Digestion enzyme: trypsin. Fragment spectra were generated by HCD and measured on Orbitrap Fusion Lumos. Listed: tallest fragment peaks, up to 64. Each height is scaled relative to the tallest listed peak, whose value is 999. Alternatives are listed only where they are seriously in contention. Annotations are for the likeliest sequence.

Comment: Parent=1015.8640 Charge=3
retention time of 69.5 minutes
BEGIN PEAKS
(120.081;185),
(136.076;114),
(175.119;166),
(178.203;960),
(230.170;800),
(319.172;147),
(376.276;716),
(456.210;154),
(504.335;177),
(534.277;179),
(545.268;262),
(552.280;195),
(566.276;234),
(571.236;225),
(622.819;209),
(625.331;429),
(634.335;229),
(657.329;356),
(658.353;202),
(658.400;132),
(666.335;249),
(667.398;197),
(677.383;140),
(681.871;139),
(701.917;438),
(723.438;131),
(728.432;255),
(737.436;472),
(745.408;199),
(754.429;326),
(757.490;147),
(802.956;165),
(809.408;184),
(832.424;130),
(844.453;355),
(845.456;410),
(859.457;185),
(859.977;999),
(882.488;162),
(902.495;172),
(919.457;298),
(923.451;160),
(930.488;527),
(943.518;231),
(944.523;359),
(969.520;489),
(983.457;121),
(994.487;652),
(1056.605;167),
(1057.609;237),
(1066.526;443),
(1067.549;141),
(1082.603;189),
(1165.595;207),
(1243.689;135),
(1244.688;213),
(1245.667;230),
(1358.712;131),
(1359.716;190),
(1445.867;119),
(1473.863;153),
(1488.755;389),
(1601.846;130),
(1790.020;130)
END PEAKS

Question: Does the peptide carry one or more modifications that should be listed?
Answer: Yes. Mods: a TMT 6/10/11-plex tag on the N-terminus, oxidation on M1 and a TMT 6/10/11-plex tag on K22.

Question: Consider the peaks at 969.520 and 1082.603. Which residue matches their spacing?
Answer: Between the peaks lies a gap of 113.083, matching leucine or isoleucine (L/I), for which the residue mass is 113.084.

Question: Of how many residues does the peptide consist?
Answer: The peptide has 22 residues.

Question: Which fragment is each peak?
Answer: 376.28 = y1 +K(+229.16) | 504.34 = y2 +Q | 667.40 = y3 +Y | 754.43 = y4 +S | 882.49 = y5 +Q | 969.52 = y6 +S | 1082.60 = y7 +L | 1245.67 = y8 +Y | 1488.76 = y10 +NE | 1601.85 = y11 +I | 809.41 = b5 | 923.45 = b6 +N | 994.49 = b7 +A | 566.28 = b8^2 +H | 622.82 = b9^2 +L | 666.34 = b10^2 +S | 745.41 = b5-CH4SO | 859.46 = b6-CH4SO | 930.49 = b7-CH4SO | 1067.55 = b8-CH4SO | 657.33 = b10-H2O^2 | 120.08 = imm F | 136.08 = imm Y | 230.17 = intact tag

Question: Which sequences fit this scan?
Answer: {"(+229.16)-M(+15.99)FLGDNAHLSIINEYLSQSYQK(+229.16)": "99%"}

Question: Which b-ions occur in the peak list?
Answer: b5, b6, b7, b8, b9 and b10.